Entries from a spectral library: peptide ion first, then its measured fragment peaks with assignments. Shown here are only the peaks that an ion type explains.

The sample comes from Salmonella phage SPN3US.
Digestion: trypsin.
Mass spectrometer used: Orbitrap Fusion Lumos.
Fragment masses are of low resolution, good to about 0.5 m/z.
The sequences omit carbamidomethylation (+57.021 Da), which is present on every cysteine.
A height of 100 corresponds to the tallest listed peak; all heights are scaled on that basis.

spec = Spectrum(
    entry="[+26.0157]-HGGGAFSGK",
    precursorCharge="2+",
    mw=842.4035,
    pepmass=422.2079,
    data=[(110.3, 52, "imm(H)"), (120.2, 49, "imm(F)"), (129.2, 96, "y1-H2O"), (136.2, 100, "a1"), (147.2, 72, "y1"), (164.2, 29, "b1"), (186.2, 29, "y2-H2O"), (204.3, 55, "y2"), (221.2, 23, "b2"), (291.2, 46, "y3"), (335.2, 27, "b4"), (378.3, 46, "a5"), (406.3, 92, "b5"), (413.6, 60, "p-H2O^2+"), (525.3, 33, "a6"), (553.3, 48, "b6"), (622.4, 25, "b7-H2O"), (680.3, 32, "y8")]
)
Conf.: 0.85